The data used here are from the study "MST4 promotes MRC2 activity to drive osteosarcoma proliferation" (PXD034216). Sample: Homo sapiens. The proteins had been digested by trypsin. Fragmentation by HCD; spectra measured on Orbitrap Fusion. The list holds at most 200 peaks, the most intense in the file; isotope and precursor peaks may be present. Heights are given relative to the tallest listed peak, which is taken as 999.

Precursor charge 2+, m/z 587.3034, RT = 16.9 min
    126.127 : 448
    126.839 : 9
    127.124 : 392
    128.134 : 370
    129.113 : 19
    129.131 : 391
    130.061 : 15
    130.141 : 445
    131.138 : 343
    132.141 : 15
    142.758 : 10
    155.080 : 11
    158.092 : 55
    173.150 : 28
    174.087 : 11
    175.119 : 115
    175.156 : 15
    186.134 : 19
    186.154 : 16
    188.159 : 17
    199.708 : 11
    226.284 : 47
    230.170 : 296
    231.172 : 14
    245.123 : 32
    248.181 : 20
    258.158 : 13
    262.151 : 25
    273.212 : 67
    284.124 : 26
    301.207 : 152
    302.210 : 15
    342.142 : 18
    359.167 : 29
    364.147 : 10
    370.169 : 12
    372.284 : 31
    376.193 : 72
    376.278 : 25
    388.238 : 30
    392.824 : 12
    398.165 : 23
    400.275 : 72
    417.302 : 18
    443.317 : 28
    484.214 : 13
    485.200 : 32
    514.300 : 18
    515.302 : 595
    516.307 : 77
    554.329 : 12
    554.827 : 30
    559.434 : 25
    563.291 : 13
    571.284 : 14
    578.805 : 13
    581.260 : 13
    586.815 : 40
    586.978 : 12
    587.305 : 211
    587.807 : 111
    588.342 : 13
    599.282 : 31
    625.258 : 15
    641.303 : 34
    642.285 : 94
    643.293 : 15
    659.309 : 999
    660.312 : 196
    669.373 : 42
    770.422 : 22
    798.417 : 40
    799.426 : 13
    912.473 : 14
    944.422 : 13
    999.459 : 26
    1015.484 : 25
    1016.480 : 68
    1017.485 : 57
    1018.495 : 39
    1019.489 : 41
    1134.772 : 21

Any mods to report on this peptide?
Yes, record a TMT 6/10/11-plex tag on the N-terminus.

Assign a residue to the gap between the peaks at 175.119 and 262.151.
The match is serine (S): gap 87.032, residue mass 87.032.

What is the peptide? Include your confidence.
{"(tmt)-AVDPGENSR": 0.99}

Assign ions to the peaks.
tag reporter (126.127), tag reporter (127.124), tag reporter (128.134), imm R (129.113), tag reporter (129.131), tag reporter (130.141), tag reporter (131.138), tag reporter+i (132.141), PG internal (155.080), y1-NH3 (158.092), y1 (175.119), tag ion (230.170), tag ion+i (231.172), y2-NH3 (245.123), y2 (262.151), a1 (273.212), PGE internal (284.124), b1 (301.207), b1+i (302.210), y3-NH3 (359.167), a2 (372.284), y3 (376.193), PGEN internal (398.165), b2 (400.275), PGENS internal (485.200), b3 (515.302), b3+i (516.307), parent^2 (587.305), parent^2+i (587.807), y6-H2O (641.303), y6-NH3 (642.285), y6-NH3+i (643.293), y6 (659.309), y6+i (660.312), b5 (669.373), a6 (770.422), b6 (798.417), b6+i (799.426)

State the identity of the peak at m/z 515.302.
The ion at m/z 515.302 is b3, corresponding to the first 3 residues (AVD), charge 1+.

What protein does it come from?
E3 ubiquitin-protein ligase TRIM37 (TRIM37, O94972), residues 777 to 785.

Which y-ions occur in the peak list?
y1, y2, y3 and y6.

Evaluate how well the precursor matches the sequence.
The calculated m/z equals 587.3067; accordingly, the error equals -5.6 ppm.